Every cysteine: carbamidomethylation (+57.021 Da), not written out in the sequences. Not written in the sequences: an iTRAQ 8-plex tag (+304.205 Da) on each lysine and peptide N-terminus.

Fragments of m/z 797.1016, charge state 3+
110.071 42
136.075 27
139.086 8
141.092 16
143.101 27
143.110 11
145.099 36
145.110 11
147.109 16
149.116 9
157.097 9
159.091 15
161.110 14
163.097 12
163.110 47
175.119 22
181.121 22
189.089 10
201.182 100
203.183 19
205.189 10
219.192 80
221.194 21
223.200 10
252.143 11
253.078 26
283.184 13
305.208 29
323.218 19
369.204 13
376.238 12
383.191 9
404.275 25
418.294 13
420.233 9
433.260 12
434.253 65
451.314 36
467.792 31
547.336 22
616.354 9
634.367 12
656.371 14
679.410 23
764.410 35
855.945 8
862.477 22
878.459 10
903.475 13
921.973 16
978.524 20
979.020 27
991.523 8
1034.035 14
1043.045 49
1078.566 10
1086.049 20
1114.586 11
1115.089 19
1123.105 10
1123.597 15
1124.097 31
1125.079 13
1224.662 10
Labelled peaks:
| m/z | ion |
|---|---|
| 434.253 | b1 |
| 451.314 | y1 |
| 764.410 | y10²⁺ |
| 467.792 | y5²⁺ |
| 979.020 | y14²⁺ 13C |
| 679.410 | y3 |
| 547.336 | b2 |
| 862.477 | b5 |
| 978.524 | y14²⁺ |
| 921.973 | y13²⁺ |
| 656.371 | y8²⁺ |
| 634.367 | b3 |
| 878.459 | y12²⁺ |
| 1078.566 | b7 |
| 616.354 | b3-H2O |
| 855.945 | b12²⁺ |
Candidate peptides: {"ELSIDSETFEVRPMK": "99%"}
Elemental formula: C91[13C]14H173N25[15N]2O33S
Monoisotopic mass: 2388.2820 Da
Error: +0.4 ppm
Source protein: Putative acylglycerol kinase, mitochondrial (C7M84_014490, A0A3R7LXU3)
Position in protein: 88-102
Species: Penaeus vannamei
Order not fixed by the main ion series: I4-D5, S6-E7, T8-E10, V11-R12, P13-M14

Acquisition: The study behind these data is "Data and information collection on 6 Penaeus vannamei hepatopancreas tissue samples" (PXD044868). Sample: Penaeus vannamei. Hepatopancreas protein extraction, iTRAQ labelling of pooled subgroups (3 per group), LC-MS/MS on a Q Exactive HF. Recorded for this sample: material: hepatopancreas; treatment: white spot syndrome virus infection; time: 12 h post infection. Proteins were subjected to digestion with trypsin. Mass spectrometer used: Q Exactive HF.